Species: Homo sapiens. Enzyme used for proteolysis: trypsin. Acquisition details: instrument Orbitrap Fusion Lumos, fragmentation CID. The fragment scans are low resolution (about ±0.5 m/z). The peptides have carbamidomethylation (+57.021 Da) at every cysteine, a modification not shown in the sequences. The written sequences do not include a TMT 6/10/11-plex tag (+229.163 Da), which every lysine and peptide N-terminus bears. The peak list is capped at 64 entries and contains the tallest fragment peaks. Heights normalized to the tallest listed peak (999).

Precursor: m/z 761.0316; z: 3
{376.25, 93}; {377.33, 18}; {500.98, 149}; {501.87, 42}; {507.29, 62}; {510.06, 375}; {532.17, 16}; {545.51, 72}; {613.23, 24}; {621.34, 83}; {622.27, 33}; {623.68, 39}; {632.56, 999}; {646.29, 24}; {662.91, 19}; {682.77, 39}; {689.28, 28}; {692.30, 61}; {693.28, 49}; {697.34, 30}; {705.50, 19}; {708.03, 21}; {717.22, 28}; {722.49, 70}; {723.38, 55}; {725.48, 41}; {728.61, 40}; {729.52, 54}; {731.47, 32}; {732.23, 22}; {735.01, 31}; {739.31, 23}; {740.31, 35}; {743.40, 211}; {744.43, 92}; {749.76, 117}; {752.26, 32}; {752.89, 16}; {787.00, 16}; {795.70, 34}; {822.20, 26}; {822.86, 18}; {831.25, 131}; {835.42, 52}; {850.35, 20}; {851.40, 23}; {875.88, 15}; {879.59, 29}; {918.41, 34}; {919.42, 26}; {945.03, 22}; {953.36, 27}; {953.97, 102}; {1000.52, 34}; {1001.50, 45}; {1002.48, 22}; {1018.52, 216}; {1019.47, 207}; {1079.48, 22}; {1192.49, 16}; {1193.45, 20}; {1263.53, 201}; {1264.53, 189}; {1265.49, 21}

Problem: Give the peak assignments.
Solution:
  632.56 b9^2
  510.06 y7^2
  1018.52 y7
  1263.53 b9
  1264.53 b9 iso1
  831.25 b13^2
  376.25 y1
  621.34 y3
  545.51 y8^2
  722.49 y4
  507.29 y2
  692.30 b4
  1001.50 y7-17
  1000.52 y7-18
  918.41 b6
  622.27 y3 iso1
  953.36 b15^2
  1002.48 y7-17 iso1
  377.33 y1 iso1
  1192.49 b8

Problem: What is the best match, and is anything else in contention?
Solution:
1. STNCPECNAPAQTNMK - high

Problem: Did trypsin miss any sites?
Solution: No missed sites.

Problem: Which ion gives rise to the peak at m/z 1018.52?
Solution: The peak at m/z 1018.52 is y7: the last 7 residues (PAQTNMK), charge 1+.